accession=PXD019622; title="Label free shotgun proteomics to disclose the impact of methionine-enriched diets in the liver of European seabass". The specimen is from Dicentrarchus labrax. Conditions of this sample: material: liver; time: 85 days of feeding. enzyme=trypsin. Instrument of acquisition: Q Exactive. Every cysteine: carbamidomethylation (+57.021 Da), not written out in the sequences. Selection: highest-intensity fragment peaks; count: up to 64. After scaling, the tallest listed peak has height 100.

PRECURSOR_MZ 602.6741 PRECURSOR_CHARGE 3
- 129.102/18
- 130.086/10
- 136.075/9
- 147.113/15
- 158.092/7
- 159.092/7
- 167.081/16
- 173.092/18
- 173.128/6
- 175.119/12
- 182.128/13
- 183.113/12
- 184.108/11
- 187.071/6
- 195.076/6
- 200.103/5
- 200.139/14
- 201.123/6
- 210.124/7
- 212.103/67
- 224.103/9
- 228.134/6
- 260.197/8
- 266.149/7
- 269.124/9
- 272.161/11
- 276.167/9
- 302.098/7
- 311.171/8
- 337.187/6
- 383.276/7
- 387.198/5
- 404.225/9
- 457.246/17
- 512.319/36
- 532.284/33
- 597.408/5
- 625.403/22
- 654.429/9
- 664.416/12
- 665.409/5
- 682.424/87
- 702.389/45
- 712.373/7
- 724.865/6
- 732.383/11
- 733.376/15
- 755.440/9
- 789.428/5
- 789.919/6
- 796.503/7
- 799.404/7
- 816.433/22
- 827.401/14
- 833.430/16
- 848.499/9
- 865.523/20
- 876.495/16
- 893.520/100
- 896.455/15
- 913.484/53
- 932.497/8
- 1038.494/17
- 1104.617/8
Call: RLLELGPNPNVAQQTR [0.90]
Modifications: none
Theoretical neutral mass: 1804.9908 Da
Precursor mass error: +5.4 ppm
Share of listed intensity explained: 66%
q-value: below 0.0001
Protein: Coatomer subunit alpha (copa, A0A8C4DT67)
Protein positions: 1125-1140
Taxon: Dicentrarchus labrax
Observed mass: 1805.000 Da
Matched peaks: {"y1-NH3": 158.092, "y1": 175.119, "internal PN-CO": 184.108, "internal AQ": 200.103, "internal PN": 212.103, "internal GPN": 269.124, "y2": 276.167, "internal PNV": 311.171, "b3": 383.276, "y3-NH3": 387.198, "y3": 404.225, "y8^2": 457.246, "b4": 512.319, "y4": 532.284, "a5": 597.408, "b5": 625.403, "a6": 654.429, "b6-H2O": 664.416, "b6": 682.424, "y6": 702.389, "y13^2": 712.373, "y7-NH3": 799.404, "y7": 816.433, "a8": 865.523, "b8-NH3": 876.495, "b8": 893.520, "y8-NH3": 896.455, "y8": 913.484, "b10": 1104.617}